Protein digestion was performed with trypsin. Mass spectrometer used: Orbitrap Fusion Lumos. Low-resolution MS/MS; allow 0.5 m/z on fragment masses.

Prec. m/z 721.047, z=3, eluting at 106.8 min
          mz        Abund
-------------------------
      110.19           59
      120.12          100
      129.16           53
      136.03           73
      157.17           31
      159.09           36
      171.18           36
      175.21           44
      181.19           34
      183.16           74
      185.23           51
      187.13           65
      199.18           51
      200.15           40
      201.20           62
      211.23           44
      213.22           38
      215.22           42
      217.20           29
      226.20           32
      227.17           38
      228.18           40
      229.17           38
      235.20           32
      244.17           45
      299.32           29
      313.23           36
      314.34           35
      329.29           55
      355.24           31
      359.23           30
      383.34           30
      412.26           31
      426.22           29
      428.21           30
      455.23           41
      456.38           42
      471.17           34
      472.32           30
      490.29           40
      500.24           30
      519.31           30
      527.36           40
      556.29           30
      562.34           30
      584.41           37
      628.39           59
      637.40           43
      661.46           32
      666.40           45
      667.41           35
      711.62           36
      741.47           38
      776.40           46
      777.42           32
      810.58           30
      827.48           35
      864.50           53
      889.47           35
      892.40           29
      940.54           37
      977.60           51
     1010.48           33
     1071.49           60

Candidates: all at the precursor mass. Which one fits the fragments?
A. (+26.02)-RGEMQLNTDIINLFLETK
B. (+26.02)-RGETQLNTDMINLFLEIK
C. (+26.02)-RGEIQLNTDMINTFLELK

Choose A, (+26.02)-RGEMQLNTDIINLFLETK. The b and y ions that match come to 13 for A, 6 for B and 7 for C.

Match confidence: 0.85
Fragment assignments: 120.12 imm. F; 129.16 y1-H2O; 183.16 b1; 185.23 b3++; 359.23 y3-H2O; 428.21 b7++; 490.29 y4; 500.24 b4; 628.39 b5; 637.40 y5; 741.47 b6; 864.50 y7; 977.60 y8; 1071.49 b9